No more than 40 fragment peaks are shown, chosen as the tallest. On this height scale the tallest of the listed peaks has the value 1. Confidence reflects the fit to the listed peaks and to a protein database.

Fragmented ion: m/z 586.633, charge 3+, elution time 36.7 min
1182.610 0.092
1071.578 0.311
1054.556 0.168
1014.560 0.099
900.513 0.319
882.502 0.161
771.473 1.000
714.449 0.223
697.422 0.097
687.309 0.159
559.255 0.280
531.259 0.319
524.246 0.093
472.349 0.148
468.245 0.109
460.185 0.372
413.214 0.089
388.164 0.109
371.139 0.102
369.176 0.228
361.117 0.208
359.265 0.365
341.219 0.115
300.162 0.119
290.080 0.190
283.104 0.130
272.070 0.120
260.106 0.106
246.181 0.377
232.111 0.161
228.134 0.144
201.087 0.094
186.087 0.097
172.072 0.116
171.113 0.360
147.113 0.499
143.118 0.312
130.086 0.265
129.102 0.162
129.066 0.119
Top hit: VAEC(cam)VQGNEGQNILVK
How sure: 0.99
Modifications: carbamidomethylation on C4
Formula: C73H124N22O26S
Monoisotopic mass: 1756.8778 Da
Source protein: Probable 26S proteasome regulatory subunit p27 (SMACR_04845, A0A8S8ZVB1)
Species: Sordaria macrospora
Precursor neutral mass: 1756.877 Da
Stretches of unproven order: V1-A2, E3-C4, Q11-N12
Peak annotations:
1182.610 0.092 "y11-17"
1071.578 0.311 "y10"
1054.556 0.168 "y10-17"
1014.560 0.099 "y9"
900.513 0.319 "y8"
882.502 0.161 "y8-18"
771.473 1.000 "y7"
714.449 0.223 "y6"
697.422 0.097 "y6-17"
687.309 0.159 "b6"
559.255 0.280 "b5"
531.259 0.319 "a5"
524.246 0.093 "unassigned"
472.349 0.148 "y4"
468.245 0.109 "unassigned"
460.185 0.372 "b4"
413.214 0.089 "internal GQNI"
388.164 0.109 "internal C(cam)VQ"
371.139 0.102 "unassigned"
369.176 0.228 "unassigned"
361.117 0.208 "internal AEC(cam)"
359.265 0.365 "y3"
341.219 0.115 "internal NIL"
300.162 0.119 "unassigned"
290.080 0.190 "internal EC(cam)"
283.104 0.130 "unassigned"
272.070 0.120 "internal EC(cam)-18"
260.106 0.106 "internal C(cam)V"
246.181 0.377 "y2"
232.111 0.161 "internal C(cam)V-28"
228.134 0.144 "internal VQ"
201.087 0.094 "internal AE"
186.087 0.097 "internal QG"
172.072 0.116 "internal GN"
171.113 0.360 "b2"
147.113 0.499 "y1"
143.118 0.312 "a2"
130.086 0.265 "y1-17"
129.102 0.162 "y1-18"
129.066 0.119 "unassigned"

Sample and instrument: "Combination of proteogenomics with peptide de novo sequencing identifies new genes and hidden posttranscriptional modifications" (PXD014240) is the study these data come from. This one is from Sordaria macrospora. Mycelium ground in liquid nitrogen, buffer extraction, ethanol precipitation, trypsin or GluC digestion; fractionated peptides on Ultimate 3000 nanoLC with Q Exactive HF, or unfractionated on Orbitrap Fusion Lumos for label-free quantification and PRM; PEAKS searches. Sample conditions: strain: R19027 (wild type); genotype: wild type; genome: PRJNA391581; material: mycelium; time: 7 days; medium: BMM liquid medium; method: trypsin digestion, pH 8. The digest was prepared with trypsin.